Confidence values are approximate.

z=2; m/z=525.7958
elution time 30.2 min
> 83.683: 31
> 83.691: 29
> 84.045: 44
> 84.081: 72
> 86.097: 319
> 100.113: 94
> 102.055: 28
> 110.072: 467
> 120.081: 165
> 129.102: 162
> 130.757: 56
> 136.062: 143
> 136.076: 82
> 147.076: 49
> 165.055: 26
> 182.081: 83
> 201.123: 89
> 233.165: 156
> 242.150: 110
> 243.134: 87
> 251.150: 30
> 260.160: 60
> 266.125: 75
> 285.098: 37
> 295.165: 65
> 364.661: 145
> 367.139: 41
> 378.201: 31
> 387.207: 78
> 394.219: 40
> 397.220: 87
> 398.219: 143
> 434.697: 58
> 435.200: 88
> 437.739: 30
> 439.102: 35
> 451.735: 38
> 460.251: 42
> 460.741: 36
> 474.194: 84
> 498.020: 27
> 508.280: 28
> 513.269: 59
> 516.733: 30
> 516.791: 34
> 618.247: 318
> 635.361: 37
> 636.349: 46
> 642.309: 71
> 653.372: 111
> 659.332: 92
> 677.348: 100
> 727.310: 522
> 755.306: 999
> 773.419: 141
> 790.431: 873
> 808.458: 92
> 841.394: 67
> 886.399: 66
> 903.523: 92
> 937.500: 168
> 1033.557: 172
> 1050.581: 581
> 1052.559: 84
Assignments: 84.045 is imm Q-NH3 | 84.081 is imm K-NH3 | 86.097 is imm L/I | 110.072 is imm H | 120.081 is imm F | 233.165 is a2 | 242.150 is y2-H2O | 243.134 is y2-NH3 | 260.160 is y2 | 394.219 is int HQK | 397.220 is y3 | 398.219 is b3 | 451.735 is b7-NH3++ | 460.251 is b7++ | 516.791 is precursor-H2O++ | 636.349 is y5-NH3 | 653.372 is y5 | 773.419 is b6-H2O | 790.431 is y6 | 903.523 is y7 | 1050.581 is precursor
Rank 1: FLHQKHQL (0.99)
PTMs: none
Formula: C49H75N15O11
Monoisotopic mass: 1049.5770 Da
Organism: Homo sapiens
Measured neutral mass: 1049.577 Da
Order taken from the database: Q4-K5

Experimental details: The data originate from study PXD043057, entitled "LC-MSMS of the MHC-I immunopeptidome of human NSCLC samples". This one is from Homo sapiens. Experimental condition: material: lung tumor tissue; clinical group: non-small cell lung carcinoma; extract: MHC class I immunoprecipitation (W6/32), eluted peptides. No digest: the peptides were measured without adding a protease. Measurements were performed with orbitrap as the instrument.